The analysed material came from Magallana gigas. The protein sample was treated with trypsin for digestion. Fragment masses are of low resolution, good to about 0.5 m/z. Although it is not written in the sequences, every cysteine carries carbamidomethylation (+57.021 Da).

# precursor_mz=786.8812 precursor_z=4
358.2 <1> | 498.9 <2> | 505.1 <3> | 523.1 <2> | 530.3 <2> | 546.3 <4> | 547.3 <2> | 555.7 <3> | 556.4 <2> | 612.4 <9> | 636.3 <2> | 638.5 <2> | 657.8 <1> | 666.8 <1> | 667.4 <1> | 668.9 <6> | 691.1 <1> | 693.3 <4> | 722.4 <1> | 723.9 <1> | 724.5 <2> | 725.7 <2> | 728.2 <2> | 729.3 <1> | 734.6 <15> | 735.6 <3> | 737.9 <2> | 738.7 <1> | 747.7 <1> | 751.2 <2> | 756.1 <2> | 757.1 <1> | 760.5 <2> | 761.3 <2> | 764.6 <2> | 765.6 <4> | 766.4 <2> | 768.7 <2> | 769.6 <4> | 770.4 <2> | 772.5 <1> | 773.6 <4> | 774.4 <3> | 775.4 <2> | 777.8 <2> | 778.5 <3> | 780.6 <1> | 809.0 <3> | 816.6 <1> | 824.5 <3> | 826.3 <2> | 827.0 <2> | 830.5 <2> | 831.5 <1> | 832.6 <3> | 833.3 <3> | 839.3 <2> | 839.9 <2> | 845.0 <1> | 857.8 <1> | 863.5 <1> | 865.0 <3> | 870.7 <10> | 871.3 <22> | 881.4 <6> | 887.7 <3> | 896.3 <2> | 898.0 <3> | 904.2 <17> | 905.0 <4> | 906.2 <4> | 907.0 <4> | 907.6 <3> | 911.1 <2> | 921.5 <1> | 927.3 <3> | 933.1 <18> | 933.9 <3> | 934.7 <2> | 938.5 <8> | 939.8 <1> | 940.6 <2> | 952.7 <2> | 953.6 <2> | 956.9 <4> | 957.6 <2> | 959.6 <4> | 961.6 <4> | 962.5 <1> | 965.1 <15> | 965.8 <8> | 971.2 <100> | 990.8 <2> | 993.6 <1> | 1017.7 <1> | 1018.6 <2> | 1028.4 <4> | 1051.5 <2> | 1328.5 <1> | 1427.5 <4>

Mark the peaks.
612.4 y11(2+) | 668.9 y12(2+) | 734.6 y13(2+) | 870.7 y23(3+) | 904.2 y24(3+) | 933.1 y25(3+) | 971.2 y26(3+) | 881.4 b8 | 961.6 b17(2+) | 965.1 y26-18(3+) or y26-17(3+)

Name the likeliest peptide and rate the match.
SFNSVDACHTLTCAIMLLNTDLHGQGIR (very strong)

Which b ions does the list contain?
b8 and b17.

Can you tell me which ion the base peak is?
It is y26(3+) at m/z 971.2: the last 26 residues (NSVDACHTLTCAIMLLNTDLHGQGIR), charge 3+.